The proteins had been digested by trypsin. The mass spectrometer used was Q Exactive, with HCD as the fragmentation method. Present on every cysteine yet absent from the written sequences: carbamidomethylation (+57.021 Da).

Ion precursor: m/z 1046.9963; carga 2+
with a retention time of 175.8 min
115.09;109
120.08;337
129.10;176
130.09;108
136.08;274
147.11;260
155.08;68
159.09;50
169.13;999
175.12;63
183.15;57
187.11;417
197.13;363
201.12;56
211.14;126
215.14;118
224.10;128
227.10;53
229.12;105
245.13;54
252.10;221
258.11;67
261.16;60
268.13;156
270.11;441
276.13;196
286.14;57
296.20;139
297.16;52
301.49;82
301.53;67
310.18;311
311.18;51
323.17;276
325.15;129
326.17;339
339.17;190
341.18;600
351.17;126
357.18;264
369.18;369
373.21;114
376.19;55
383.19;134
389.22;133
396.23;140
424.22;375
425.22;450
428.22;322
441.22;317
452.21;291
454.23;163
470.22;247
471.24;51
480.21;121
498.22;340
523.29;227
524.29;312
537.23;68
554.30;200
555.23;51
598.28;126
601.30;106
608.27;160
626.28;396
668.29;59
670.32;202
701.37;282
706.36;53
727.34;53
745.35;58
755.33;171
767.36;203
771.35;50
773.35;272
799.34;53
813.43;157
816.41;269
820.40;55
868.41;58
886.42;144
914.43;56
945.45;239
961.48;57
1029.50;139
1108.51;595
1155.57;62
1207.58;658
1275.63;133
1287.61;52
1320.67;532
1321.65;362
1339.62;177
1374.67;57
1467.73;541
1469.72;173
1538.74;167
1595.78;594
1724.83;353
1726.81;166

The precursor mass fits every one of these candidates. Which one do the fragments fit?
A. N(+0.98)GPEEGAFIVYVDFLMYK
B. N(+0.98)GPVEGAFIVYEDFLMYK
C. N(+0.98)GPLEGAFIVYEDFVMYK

Candidate B, N(+0.98)GPVEGAFIVYEDFLMYK. The counts of b and y ions that match are 7 for A, 20 for B and 5 for C.

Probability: 98%
Explained peaks: 120.08: F immonium, 129.10: y1-H2O+, 130.09: y1-NH3+, 136.08: Y immonium, 147.11: y1+, 155.08: GP internal, 169.13: PV-CO internal, 197.13: PV internal, 201.12: VE-CO internal, 229.12: VE internal, 252.10: b3-H2O+, 258.11: EGA internal, 261.16: FI internal, 268.13: VEG-H2O internal, 270.11: b3+, 276.13: GAF internal, 286.14: VEG internal, 310.18: y2+, 326.17: PVE internal, 341.18: a4+, 351.17: b4-H2O+, 357.18: VEGA internal, 369.18: b4+, 376.19: DFL internal, 383.19: GPVE internal, 389.22: GAFI internal, 441.22: y3+, 454.23: PVEGA internal, 480.21: b5-H2O+, 498.22: b5+, 523.29: FIVY internal, 537.23: b6-H2O+, 554.30: y4+, 598.28: a7+, 601.30: PVEGAF internal, 608.27: b7-H2O+, 626.28: b7+, 701.37: y5+, 745.35: a8+, 755.33: b8-H2O+, 773.35: b8+, 816.41: y6+, 868.41: b9-H2O+, 886.42: b9+, 945.45: y7+, 1108.51: y8+, 1207.58: y9+, 1320.67: y10+, 1467.73: y11+, 1538.74: y12+, 1595.78: y13+, 1724.83: y14+